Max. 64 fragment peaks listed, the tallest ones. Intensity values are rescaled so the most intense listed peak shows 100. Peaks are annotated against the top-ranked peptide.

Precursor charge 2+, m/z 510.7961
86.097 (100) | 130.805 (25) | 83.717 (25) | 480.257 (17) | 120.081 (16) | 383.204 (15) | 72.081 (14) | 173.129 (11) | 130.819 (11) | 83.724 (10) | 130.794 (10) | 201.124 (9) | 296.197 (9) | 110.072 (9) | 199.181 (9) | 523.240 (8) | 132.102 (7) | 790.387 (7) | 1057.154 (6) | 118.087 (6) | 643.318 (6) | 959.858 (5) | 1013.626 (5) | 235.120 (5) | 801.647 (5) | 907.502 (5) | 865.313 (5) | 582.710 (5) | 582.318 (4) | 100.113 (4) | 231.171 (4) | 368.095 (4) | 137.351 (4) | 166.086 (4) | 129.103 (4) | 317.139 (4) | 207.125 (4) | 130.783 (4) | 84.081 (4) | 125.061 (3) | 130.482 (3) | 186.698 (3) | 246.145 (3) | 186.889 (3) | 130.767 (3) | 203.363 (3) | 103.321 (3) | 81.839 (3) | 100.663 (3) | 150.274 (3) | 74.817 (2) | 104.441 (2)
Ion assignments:
ion	m/z
y1	132.102
y2	246.145
y3	383.204
y4	480.257
y8	907.502
b2	201.124
b3-H2O	296.197
a2	173.129
internal PH-CO	207.125
internal PH	235.120
imm. L/I	86.097
imm. H	110.072
Candidates, best first:
1. ISIINPHNL, 0.99
Modified residues: none
Theoretical neutral mass: 1019.5764 Da
Error: +1.2 ppm
Matched intensity: 44%
Precursor neutral mass: 1019.578 Da

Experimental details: Taxon: Homo sapiens. Sample conditions: material: leukemic blasts; clinical group: acute myeloid leukemia; extract: MHC class I peptides. Data were acquired on peptides that had not been treated with a protease. Source instrument: Q Exactive HF.